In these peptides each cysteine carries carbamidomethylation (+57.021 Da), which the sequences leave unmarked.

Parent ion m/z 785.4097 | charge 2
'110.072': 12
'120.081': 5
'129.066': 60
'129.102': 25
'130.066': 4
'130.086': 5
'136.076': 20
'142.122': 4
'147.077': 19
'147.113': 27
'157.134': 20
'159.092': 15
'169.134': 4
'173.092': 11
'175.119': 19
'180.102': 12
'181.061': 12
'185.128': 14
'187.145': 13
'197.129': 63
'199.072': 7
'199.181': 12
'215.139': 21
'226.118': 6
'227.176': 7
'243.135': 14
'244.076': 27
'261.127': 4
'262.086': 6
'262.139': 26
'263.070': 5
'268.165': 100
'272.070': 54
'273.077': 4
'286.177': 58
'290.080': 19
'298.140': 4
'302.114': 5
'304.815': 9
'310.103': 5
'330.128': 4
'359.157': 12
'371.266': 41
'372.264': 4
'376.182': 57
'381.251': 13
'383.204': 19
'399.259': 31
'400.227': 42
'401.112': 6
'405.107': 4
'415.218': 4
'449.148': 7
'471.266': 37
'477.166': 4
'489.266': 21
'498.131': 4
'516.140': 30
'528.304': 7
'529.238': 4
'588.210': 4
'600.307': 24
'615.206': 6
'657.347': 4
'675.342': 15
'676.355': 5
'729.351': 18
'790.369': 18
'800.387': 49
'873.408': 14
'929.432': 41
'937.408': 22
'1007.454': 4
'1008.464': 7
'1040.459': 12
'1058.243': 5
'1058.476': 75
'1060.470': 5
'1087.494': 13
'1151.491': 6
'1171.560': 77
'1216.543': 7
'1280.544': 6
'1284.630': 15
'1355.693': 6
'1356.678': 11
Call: LTAIIEEAEEAPGAR
P(correct): 99%
Modified residues: none
Calculated mass: 1568.8046 Da
Precursor mass error: +0.2 ppm
Explained intensity: 59%
Bonds covered: 11 of 14
Source protein: Epiplakin (EPPK1, P58107)
Observed mass: 1568.805 Da
Peaks accounted for:
129.066,internal GA
157.134,internal AI-28
173.092,internal TA
175.119,y(1)
185.128,internal AI
187.145,a(2)
197.129,b(2)-18
199.181,internal II-28
215.139,b(2)
226.118,internal APG
227.176,internal II
243.135,internal IE
268.165,b(3)-18
286.177,b(3)
298.140,internal EAP
330.128,internal EEA
371.266,a(4)
381.251,b(4)-18
383.204,y(4)-17
399.259,b(4)
400.227,y(4)
471.266,y(5)
600.307,y(6)
729.351,y(7)
800.387,y(8)
929.432,y(9)
1040.459,y(10)-18
1058.476,y(10)
1171.560,y(11)
1284.630,y(12)
1355.693,y(13)

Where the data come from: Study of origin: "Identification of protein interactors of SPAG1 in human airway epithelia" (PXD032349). In terms of species, the sample is from Homo sapiens. Protein cleavage by trypsin. Mass spectrometer: Q Exactive HF. Fragmentation method: HCD.